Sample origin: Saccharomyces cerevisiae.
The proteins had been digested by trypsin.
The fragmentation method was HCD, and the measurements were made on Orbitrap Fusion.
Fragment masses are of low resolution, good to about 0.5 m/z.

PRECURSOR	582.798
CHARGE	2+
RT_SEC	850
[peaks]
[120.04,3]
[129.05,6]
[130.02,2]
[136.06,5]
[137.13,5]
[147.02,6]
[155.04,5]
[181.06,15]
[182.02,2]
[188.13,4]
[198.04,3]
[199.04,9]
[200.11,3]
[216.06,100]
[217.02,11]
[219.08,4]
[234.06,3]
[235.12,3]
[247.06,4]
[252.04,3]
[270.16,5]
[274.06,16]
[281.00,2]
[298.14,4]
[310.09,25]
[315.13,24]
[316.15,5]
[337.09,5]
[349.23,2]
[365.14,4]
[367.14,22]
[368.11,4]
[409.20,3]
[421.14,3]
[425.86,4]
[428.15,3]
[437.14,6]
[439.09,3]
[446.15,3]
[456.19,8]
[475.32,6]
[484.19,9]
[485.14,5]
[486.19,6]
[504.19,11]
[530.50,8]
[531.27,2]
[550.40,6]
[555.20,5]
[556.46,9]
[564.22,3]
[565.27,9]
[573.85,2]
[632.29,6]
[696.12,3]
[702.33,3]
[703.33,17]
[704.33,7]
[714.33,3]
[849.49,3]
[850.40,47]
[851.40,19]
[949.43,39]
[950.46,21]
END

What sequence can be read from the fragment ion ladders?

With m/z 582.798 and charge 2+, the precursor has a neutral mass of 1163.581 Da.

y fragments, read from the C-terminus, starting with one water and one proton (19.018):
y? 155.04: +136.02 = a stretch that the mass alone does not identify
y? 270.16: +115.12 = D
y? 367.14: +96.98 = P
y? 504.19: +137.05 = H
y? 632.29: +128.10 = K/Q
y? 703.33: +71.04 = A
y? 850.40: +147.07 = F
y? 949.43: +99.03 = V
From the final y ion to the full peptide (MH+): 215.16 = a gap (could be K/Q + S, or N + T, in either order)

b ions in order from the N-terminus, measured from a proton (1.007):
b2 216.06: +215.05 = a gap (could be K/Q + S, or N + T, in either order)
b3 315.13: +99.07 = V

Putting the steps together: [gap 215.05]VFA(K/Q)HPD[gap 136.02]. This is not a full sequence.

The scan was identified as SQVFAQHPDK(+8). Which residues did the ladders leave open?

- SQ: calculated 215.091, observed 215.05
- K(+8): calculated 136.109, observed 136.02
Peptide mass: 1163.581 Da (calculated).

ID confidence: 99%
Ions assigned: 216.06 b2 | 850.40 y7 | 949.43 y8 | 315.13 b3 | 367.14 y3 | 950.46 y8 M+1 | 851.40 y7 M+1 | 703.33 y6 | 504.19 y4 | 199.04 b2-NH3 | 704.33 y6 M+1 | 486.19 y4-H2O | 632.29 y5 | 270.16 y2 | 155.04 y1 | 188.13 a2 | 298.14 b3-NH3 | 368.11 y3 M+1 | 198.04 b2-H2O | 120.04 imm F | 349.23 y3-H2O